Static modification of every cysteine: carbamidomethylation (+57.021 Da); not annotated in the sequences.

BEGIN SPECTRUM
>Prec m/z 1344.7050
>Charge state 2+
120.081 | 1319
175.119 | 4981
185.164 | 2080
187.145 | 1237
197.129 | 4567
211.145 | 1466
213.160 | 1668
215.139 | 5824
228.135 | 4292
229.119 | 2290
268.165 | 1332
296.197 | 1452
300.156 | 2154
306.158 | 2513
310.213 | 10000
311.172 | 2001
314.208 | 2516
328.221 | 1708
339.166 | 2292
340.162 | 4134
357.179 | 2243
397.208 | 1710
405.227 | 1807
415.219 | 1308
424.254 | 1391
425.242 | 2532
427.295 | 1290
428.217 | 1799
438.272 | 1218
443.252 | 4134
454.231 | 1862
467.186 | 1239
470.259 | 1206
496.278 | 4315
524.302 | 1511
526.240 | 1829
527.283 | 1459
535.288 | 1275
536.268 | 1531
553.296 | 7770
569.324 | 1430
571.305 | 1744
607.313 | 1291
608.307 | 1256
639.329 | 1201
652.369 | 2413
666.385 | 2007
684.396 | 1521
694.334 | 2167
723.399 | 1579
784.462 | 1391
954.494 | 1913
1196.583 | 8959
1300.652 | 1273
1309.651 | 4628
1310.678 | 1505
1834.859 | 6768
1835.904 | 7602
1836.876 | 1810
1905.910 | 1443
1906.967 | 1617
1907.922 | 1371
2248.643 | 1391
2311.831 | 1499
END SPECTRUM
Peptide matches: {"ITIVEAGVAPGGGAWLGGQLFSAMVMR": "99%"}
PTMs: none
Formula: C121H194N32O33S2
Calculated mass: 2687.3927 Da
Mass error: +1.0 ppm
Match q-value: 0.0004
Protein match: Thiamine thiazole synthase (NCU06110, Q1K6I4)
Protein positions: 107-133
Species: Neurospora crassa
Order not fixed by the main ion series: I1-T2, E5-G7, A9-W15, G17-Q19, L20-F21
Peak identities:
175.119  y1
306.158  y2
405.227  y3
536.268  y4
607.313  y5
694.334  y6
954.494  y8
1196.583  y11
1309.651  y12
1905.910  y19
215.139  b2
328.221  b3
427.295  b4
684.396  b7
197.129  b2-H2O
310.213  b3-H2O
666.385  b7-H2O
187.145  a2
228.135  internal AGV
268.165  internal VAP
296.197  internal TIV-H2O
300.156  internal VEA
314.208  internal TIV
340.162  internal PGGGA
357.179  internal VEAG
443.252  internal TIVE
526.240  internal PGGGAW
120.081  immonium F

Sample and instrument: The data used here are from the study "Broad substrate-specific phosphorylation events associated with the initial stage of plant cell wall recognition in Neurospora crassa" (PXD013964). Sample origin: Neurospora crassa. The study asks how Neurospora crassa changes protein phosphorylation in the first minutes after sensing plant cell wall-related sugars. Sucrose-grown wild-type mycelium was starved briefly, then shifted for 2 min to D-galacturonic acid plus L-rhamnose, D-glucose, D-xylose, cellobiose or glucomannodextrins, or kept for 1 h without carbon, with 4 biological replicates. Global proteome and IMAC-enriched phosphoproteome were measured label-free. The sample: strain: FGSC 2489; genotype: wild type; medium: Vogel's salts, pre-grown on 2% sucrose; treatment: cellobiose; dose: 0.5%; time: 2 minute. The digestion used trypsin. The experiment used Q Exactive as its mass spectrometer.